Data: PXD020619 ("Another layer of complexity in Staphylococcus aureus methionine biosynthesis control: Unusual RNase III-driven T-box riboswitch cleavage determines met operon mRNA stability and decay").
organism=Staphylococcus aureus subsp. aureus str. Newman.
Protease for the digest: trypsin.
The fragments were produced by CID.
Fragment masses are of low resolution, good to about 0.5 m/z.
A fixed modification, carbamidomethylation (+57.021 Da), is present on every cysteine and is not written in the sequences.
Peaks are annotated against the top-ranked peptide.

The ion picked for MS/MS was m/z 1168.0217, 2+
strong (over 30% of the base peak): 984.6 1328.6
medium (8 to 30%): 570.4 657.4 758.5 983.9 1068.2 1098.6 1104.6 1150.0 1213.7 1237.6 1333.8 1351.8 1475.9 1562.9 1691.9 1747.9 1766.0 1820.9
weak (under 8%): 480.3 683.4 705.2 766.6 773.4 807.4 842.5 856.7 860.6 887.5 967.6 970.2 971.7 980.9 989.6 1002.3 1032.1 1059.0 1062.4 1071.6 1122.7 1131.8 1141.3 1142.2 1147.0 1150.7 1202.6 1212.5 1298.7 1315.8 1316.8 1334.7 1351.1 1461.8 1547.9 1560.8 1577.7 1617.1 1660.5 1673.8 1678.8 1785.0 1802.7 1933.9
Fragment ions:
570.4,y4
657.4,y5
758.5,y6
773.4,b7
842.5,b8-H2O
860.6,b8
887.5,y7
984.6,y8
989.6,b9-H2O
1068.2,y18++
1098.6,y9
1104.6,b10-H2O
1122.7,b10
1213.7,y10
1237.6,b11
1328.6,y11
1333.8,b12-H2O
1351.8,b12
1475.9,y12
1560.8,b14-NH3
1562.9,y13
1577.7,b14
1673.8,y14-H2O
1678.8,b15
1691.9,y14
1747.9,b16-H2O
1766.0,b16
1820.9,y15
Plausible peptides:
  SLNSIEESFDDNPETSWQAR(+10) 99%
PTMs: a heavy SILAC label on R20
Formula: C92[13C]6H145N23[15N]4O39
Calculated monoisotopic mass: 2334.0276 Da
Intensity explained: 71%
Organism: Staphylococcus aureus